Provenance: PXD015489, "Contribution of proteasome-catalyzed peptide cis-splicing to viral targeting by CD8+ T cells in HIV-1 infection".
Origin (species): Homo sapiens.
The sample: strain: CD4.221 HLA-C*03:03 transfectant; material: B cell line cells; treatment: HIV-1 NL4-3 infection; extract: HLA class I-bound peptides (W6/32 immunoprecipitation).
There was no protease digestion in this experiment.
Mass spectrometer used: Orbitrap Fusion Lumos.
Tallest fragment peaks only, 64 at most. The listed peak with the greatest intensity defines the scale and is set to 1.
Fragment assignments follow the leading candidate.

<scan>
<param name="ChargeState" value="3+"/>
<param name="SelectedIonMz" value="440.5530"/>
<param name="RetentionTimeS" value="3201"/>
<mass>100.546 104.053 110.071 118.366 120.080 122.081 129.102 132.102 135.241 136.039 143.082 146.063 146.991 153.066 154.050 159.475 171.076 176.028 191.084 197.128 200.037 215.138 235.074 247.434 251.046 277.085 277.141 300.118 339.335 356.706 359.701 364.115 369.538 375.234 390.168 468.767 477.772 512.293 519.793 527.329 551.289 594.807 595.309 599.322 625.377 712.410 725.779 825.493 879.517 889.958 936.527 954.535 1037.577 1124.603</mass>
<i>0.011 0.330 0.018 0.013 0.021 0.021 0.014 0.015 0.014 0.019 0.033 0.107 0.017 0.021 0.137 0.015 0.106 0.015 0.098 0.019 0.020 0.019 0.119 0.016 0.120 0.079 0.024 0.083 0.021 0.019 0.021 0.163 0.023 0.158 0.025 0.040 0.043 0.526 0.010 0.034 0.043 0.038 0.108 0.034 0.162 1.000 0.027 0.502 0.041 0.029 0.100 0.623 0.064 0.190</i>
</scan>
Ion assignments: {"y6": 712.410, "y8": 954.535, "y4": 512.293, "y7": 825.493, "M immonium": 104.053, "y10-CH4SO": 1124.603, "internal-SM(ox)E": 364.115, "y5": 625.377, "y3": 375.234, "internal-SM(ox)": 235.074, "y8-H2O": 936.527, "a2": 191.084, "internal-M(ox)E": 277.085, "y9-CH4SO": 1037.577, "y8(2+)": 477.772, "y9(2+)": 551.289, "y8-H2O(2+)": 468.767, "y10(2+)": 594.807, "internal-M(ox)EI": 390.168, "y6(2+)": 356.706, "H immonium": 110.071, "y1": 132.102}
Top candidate: MSM(ox)EISIHRSL
Match probability: 0.80
Could also be: M(ox)SMEISIHRSL 0.15
The fragments leave the site open.
Observed mass: 1318.637 Da